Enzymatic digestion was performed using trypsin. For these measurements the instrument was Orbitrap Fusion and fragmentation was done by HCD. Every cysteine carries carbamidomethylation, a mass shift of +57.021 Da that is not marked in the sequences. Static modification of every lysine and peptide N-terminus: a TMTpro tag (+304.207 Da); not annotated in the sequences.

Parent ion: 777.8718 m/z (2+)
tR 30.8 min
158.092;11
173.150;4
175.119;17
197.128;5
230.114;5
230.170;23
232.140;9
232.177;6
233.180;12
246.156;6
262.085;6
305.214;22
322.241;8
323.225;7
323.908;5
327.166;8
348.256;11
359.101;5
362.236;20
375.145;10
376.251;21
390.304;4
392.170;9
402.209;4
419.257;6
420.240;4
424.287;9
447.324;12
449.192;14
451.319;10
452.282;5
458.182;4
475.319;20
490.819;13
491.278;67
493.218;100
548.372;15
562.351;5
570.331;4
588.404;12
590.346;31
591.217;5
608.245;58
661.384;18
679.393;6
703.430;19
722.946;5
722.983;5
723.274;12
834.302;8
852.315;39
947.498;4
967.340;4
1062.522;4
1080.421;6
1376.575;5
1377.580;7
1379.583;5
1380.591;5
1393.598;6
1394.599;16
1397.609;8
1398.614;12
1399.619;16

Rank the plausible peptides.
GLLDEDDTCGR
How sure: 99%

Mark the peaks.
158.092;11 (y1-NH3)
173.150;4 (none)
175.119;17 (y1)
197.128;5 (none)
230.114;5 (none)
230.170;23 (none)
232.140;9 (y2)
232.177;6 (none)
233.180;12 (none)
246.156;6 (none)
262.085;6 (TC internal)
305.214;22 (intact tag)
322.241;8 (none)
323.225;7 (none)
323.908;5 (none)
327.166;8 (none)
348.256;11 (none)
359.101;5 (none)
362.236;20 (b1)
375.145;10 (y3-NH3)
376.251;21 (none)
390.304;4 (none)
392.170;9 (y3)
402.209;4 (none)
419.257;6 (none)
420.240;4 (none)
424.287;9 (none)
447.324;12 (a2)
449.192;14 (none)
451.319;10 (none)
452.282;5 (none)
458.182;4 (none)
475.319;20 (b2)
490.819;13 (none)
491.278;67 (none)
493.218;100 (y4)
548.372;15 (none)
562.351;5 (none)
570.331;4 (none)
588.404;12 (b3)
590.346;31 (none)
591.217;5 (y5-NH3)
608.245;58 (y5)
661.384;18 (none)
679.393;6 (none)
703.430;19 (b4)
722.946;5 (none)
722.983;5 (none)
723.274;12 (y6)
834.302;8 (y7-H2O)
852.315;39 (y7)
947.498;4 (b6)
967.340;4 (y8)
1062.522;4 (b7)
1080.421;6 (y9)
1376.575;5 (none)
1377.580;7 (none)
1379.583;5 (none)
1380.591;5 (none)
1393.598;6 (none)
1394.599;16 (none)
1397.609;8 (none)
1398.614;12 (none)
1399.619;16 (none)

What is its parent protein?
Junction plakoglobin (Jup, Q6P0K8), residues 41 to 51.

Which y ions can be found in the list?
y1, y2, y3, y4, y5, y6, y7, y8 and y9.

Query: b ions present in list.
b1, b2, b3, b4, b6 and b7.